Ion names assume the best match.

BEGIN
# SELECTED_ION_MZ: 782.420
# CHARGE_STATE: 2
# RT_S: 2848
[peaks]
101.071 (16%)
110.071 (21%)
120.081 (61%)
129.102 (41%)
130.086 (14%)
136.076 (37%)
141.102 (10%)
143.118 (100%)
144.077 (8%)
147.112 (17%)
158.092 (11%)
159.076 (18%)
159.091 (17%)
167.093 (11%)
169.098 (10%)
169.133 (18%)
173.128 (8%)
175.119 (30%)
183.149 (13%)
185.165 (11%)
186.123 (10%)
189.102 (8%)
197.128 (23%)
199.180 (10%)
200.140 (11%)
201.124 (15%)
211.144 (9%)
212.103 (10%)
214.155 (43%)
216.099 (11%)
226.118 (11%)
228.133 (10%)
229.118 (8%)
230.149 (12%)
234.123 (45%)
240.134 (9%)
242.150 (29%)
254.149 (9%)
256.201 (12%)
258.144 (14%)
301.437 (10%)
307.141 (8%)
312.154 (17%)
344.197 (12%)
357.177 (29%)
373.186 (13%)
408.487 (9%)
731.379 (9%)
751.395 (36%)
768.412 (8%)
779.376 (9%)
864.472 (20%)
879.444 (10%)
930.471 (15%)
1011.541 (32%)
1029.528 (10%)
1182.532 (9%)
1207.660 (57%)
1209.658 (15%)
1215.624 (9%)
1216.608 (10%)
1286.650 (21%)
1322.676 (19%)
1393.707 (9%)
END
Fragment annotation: 175.12 is y1+, 751.40 is y6+, 864.47 is y7+, 1011.54 is y8+, 1207.66 is y10+, 1322.68 is y11+, 1393.71 is y12+, 242.15 is b2+, 357.18 is b3+, 158.09 is y1-NH3+, 143.12 is a1+, 214.16 is a2+, 169.13 is internal PV-CO, 197.13 is internal PV, 312.15 is internal DPV, 344.20 is internal PVF, 120.08 is immonium F
Proposed peptides:
1. (cam)-LADPVFIGFC(cam)VLR - 80%
Precursor neutral mass: 1562.825 Da

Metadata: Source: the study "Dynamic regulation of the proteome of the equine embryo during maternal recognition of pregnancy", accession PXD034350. The sample is from Equus caballus. Enzymatic digestion was performed using trypsin. Spectra from Q Exactive HF, fragmentation method HCD.